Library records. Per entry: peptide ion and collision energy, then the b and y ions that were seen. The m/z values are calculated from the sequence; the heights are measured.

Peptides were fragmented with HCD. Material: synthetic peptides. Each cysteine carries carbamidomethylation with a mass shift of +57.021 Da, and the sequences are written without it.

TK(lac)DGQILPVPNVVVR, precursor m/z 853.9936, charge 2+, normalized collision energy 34
(175.119 18) y1, (302.171 21) b2, (373.256 3) y3, (417.198 14) b3, (474.219 3) b4
(586.367 1) y5, (602.278 10) b5, (683.420 24) y6, (715.362 7) b6, (782.488 2) y7
(828.446 2) b7, (879.541 100) y8, (992.625 45) y9, (1105.709 23) y10, (1233.768 5) y11
(1290.789 10) y12, (1405.816 15) y13

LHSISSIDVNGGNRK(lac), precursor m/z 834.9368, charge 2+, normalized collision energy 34
(110.071 6) immonium H, (338.182 100) b3, (375.235 3) y2, (451.266 3) b4, (489.278 10) y3
(538.298 35) b5, (566.291 3) y10++, (738.414 10) b7, (853.441 14) b8

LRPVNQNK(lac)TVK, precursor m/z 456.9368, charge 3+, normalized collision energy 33
(147.113 100) y1, (246.181 40) y2, (270.192 67) b2, (290.682 21) b5++, (347.229 39) y3
(367.245 10) b3, (395.227 5) y6++, (466.314 73) b4, (547.345 62) y4, (580.357 75) b5
(661.388 50) y5, (708.415 7) b6, (789.446 14) y6, (822.458 14) b7, (903.489 5) y7

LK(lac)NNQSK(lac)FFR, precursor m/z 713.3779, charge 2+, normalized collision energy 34
(175.119 34) y1, (314.207 21) b2, (322.187 14) y2, (428.250 4) b3, (469.256 14) y3
(669.372 6) y4, (756.404 24) y5, (884.462 11) y6, (998.505 24) y7, (1112.548 100) y8
(1312.664 3) y9